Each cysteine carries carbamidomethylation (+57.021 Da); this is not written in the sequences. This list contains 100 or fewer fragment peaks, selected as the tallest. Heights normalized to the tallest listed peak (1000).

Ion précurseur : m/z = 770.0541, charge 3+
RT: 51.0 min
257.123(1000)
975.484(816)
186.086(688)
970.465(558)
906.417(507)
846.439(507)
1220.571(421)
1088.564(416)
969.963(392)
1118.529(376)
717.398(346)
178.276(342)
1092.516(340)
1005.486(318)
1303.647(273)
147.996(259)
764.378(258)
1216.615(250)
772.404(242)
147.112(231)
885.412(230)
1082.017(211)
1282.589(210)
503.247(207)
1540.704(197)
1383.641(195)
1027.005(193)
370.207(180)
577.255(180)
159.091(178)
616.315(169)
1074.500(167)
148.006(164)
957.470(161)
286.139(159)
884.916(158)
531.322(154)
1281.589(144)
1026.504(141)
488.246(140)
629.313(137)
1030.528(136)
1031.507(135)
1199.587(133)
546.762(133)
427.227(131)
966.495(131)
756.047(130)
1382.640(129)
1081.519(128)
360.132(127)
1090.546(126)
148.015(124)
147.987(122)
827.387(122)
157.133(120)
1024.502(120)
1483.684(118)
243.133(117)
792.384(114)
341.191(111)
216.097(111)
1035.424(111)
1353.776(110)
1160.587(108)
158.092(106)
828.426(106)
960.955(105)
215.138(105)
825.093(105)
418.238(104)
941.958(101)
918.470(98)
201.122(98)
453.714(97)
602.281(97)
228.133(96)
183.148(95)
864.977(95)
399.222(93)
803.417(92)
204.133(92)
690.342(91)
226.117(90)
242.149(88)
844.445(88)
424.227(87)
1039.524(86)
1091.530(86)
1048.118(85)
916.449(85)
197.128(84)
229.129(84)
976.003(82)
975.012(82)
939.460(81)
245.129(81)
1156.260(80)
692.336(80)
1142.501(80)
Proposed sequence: [Carbamyl]-GMQIRYNVSQLEEWLRDK, 75%
Observed mass: 2307.140 Da
Interpreted peaks:
y1: 147.112
imm. W: 159.091
b3: 360.132
y3: 418.238
b7++: 453.714
y7++: 488.246
b8++: 503.247
y4: 531.322
b9++: 546.762
b10-NH3++: 602.281
b5: 629.313
y5: 717.398
precursor-NH3+++: 764.378
b6: 792.384
y6-H2O: 828.426
y6: 846.439
b7: 906.417
y14++: 918.470
y7-H2O: 957.470
y15-NH3++: 966.495
y15++: 975.012
y7: 975.484
b8: 1005.486
y16-NH3++: 1030.528
b9-H2O: 1074.500
b17++: 1081.519
b17++ M+1: 1082.017
y8: 1088.564
b9: 1092.516
y9-NH3: 1199.587
y9: 1216.615
b10: 1220.571
y10: 1303.647

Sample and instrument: Species listed for the study: Homo sapiens and Mus musculus. Conditions of this sample: genotype: JMJD5 catalytically dead mutant. Protein cleavage by trypsin. Fragmentation: HCD; instrument: Orbitrap Fusion Lumos.